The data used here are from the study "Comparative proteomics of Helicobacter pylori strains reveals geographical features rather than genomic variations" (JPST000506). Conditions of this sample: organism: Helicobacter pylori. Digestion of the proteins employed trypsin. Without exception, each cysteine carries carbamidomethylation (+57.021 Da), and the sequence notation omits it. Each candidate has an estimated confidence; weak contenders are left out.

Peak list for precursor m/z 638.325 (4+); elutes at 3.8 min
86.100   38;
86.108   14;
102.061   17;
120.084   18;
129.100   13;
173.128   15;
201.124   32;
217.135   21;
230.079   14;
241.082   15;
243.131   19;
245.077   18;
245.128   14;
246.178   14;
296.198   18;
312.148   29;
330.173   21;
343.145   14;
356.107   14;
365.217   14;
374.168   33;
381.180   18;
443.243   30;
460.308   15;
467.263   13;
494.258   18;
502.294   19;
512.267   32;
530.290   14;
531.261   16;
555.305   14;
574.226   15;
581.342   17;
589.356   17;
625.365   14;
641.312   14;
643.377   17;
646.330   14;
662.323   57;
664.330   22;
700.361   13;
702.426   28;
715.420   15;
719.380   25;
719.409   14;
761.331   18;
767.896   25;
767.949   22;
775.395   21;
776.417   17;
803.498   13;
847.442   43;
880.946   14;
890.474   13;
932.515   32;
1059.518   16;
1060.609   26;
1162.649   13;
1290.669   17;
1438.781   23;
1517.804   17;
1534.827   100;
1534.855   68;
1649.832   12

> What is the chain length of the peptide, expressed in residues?
A total of 22 residues.

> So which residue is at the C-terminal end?
Lysine (K)

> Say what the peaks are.
120.084	F immonium
129.100	y1-H2O
173.128	a2
201.124	b2
246.178	y2
296.198	b3-H2O
374.168	internal PFE
443.243	b4
460.308	y4
512.267	b5-H2O
530.290	b5
581.342	y10 2+
589.356	y5
625.365	b6-H2O
643.377	b6
702.426	y6
719.409	y12 2+
803.498	y7
880.946	y15-H2O 2+
932.515	y8
1060.609	y9
1517.804	y13-NH3
1534.827	y13
1649.832	y14

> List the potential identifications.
{"LSLESLEEDPFETKETLETLVK": 0.99}

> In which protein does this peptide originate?
Bifunctional enzyme IspD/IspF (ispDF, A0AAE7PEU7, Helicobacter pylori), residues 13 to 34.

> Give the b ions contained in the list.
b2, b4, b5 and b6.

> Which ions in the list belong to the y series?
y2, y4, y5, y6, y7, y8, y9, y10, y12, y13 and y14.